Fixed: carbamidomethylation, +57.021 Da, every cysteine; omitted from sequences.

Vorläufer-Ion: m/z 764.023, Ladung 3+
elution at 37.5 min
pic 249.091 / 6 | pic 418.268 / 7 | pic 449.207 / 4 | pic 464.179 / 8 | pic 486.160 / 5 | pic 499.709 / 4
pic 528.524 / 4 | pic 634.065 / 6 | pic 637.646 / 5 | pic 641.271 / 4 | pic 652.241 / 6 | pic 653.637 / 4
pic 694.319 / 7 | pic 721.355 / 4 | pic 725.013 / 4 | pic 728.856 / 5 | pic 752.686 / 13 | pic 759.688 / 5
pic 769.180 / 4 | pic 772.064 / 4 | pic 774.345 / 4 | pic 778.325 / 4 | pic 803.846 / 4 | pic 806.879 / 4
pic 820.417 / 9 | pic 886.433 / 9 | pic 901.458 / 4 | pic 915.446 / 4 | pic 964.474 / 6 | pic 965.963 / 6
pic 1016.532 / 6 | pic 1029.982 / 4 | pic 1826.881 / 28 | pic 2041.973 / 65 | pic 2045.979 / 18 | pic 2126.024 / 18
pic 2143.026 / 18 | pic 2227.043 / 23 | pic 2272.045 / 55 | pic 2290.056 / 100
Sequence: M(ox)TNTGMLAGEHDPQEMIASLK (90%)
PTMs: oxidation on M1 | Formula: C94H156N26O34S3 | Share of listed intensity explained: 54% | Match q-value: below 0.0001 | Source protein: Zn-dependent protease TldD (CCNA_03522, A0A0H3CDI5) | Protein positions: 359-379 | Protein's organism: Caulobacter vibrioides | Measured neutral mass: 2289.047 Da | Residues whose order the peaks leave open: G5-M6, L7-D12, P13-I17, A18-K21
Assignments: 249.091 = b2 | 418.268 = y4 | 464.179 = b4 | 652.241 = b6 | 964.474 = y18++ | 1016.532 = y9 | 1826.881 = y17 | 2041.973 = y19 | 2126.024 = y20-NH3 | 2143.026 = y20 | 2290.056 = prec

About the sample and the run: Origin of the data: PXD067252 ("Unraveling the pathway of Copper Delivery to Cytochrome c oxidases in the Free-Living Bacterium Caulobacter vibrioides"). Source species: Caulobacter vibrioides NA1000. Conditions of this sample: strain: NA1000; material: whole cells. enzyme=trypsin. Which instrument? timsTOF Pro.